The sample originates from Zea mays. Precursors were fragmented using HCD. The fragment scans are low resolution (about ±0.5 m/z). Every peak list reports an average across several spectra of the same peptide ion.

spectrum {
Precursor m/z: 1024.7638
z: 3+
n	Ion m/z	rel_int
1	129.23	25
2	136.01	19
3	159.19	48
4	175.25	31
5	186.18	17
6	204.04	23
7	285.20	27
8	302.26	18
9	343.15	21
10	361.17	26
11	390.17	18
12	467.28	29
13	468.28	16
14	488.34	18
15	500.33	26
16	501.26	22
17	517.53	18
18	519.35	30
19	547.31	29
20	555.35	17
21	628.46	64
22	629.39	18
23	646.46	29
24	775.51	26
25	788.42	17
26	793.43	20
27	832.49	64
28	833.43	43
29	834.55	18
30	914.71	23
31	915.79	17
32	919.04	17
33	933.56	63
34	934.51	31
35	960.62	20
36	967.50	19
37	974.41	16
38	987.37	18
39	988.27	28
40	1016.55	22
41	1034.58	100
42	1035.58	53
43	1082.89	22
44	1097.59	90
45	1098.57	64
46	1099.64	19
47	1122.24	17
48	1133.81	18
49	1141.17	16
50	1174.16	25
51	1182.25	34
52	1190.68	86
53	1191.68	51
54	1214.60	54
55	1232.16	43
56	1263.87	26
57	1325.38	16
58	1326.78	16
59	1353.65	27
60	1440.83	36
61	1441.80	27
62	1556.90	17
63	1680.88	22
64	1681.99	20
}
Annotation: 175.25 -> y1 | 500.33 -> y4 | 628.46 -> y6 | 775.51 -> y7 | 832.49 -> y8 | 933.56 -> y9 | 1034.58 -> y10 | 1133.81 -> y11 | 1190.68 -> y12 | 1353.65 -> y13 | 1440.83 -> y14 | 914.71 -> y18(2+) | 988.27 -> y19(2+) | 1263.87 -> y24(2+) | 361.17 -> b4 | 547.31 -> b5 | 646.46 -> b6 | 793.43 -> b7 | 967.50 -> b9 | 1016.55 -> y10-18 | 343.15 -> b4-18 | 519.35 -> a5 or y15(3+) | 629.39 -> y6 iso1 | 833.43 -> y8 iso1 | 934.51 -> y9 iso1 | 1035.58 -> y10 iso1 | 1191.68 -> y12 iso1 | 1441.80 -> y14 iso1
Putative peptide: ASSDWVM(ox)SSMM(ox)NGTDSYGVTTGFGATSHR
Reliability: low
Alternatives: ASSDWVM(ox)SSM(ox)MNGTDSYGVTTGFGATSHR, very low; ASSDWVMSSM(ox)M(ox)NGTDSYGVTTGFGATSHR, very low
The site of the modification is ambiguous.